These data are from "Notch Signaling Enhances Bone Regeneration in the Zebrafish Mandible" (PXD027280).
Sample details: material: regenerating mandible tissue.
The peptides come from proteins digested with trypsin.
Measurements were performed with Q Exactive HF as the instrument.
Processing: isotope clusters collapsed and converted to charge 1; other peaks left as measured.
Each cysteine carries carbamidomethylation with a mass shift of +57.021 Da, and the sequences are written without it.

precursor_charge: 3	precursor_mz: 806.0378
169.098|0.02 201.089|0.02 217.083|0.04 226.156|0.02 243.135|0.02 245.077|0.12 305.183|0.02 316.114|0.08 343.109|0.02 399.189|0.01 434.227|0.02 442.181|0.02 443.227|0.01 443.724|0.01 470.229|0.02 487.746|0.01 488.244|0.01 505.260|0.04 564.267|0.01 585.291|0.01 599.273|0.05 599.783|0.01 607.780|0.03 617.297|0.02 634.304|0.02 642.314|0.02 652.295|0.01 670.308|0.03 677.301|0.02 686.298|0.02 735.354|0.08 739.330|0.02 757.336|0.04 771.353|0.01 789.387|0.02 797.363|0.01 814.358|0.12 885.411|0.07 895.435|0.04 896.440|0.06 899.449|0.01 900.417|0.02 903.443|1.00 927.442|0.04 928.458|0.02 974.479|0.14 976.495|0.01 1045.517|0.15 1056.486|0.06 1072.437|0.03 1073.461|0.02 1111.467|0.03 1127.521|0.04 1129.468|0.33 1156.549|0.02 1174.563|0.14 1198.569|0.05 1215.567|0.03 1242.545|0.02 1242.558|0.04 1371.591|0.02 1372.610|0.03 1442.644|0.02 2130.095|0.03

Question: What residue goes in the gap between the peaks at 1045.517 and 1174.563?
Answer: Gap: 129.046 | Match: glutamate (E) | Residue mass: 129.043

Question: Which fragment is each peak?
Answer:
- y3 +ASK, 305.183
- y4 +E, 434.227
- y5 +A, 505.260
- y6 +E, 634.304
- y7 +T, 735.354
- y9 +PA, 903.443
- y10 +A, 974.479
- y10^2, 487.746
- y11 +A, 1045.517
- y12 +E, 1174.563
- b2 +DE, 245.077
- b3 +A, 316.114
- b6 +PKT, 642.314
- b7 +E, 771.353
- b10 +EGD, 1072.437
- b11 +G, 1129.468
- b12 +I, 1242.545
- b13 +E, 1371.591
- b13^2, 686.298
- b14 +A, 1442.644
- b15^2 +A, 757.336
- y9-H2O^2, 443.227
- y12-H2O, 1156.549
- b11-H2O, 1111.467
- b13-H2O^2, 677.301
- a2, 217.083
- internal-AP, 169.098
- internal-EA, 201.089
- internal-PK, 226.156
- internal-IE, 243.135
- internal-PATE, 399.189
- internal-PKTEE, 585.291
- y10^2 M+1, 488.244

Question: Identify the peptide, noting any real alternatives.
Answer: DEAPKTEEGDGIEAAPATEAEASK
Estimated probability: 99%

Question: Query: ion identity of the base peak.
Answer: Identity of m/z 903.443: y9 - the last 9 residues (PATEAEASK), charge 1+.

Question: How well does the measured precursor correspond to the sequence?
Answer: The error is -0.4 ppm, given a calculated m/z of 806.0381.

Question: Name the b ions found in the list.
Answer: b2, b3, b6, b7, b10, b11, b12, b13, b14 and b15.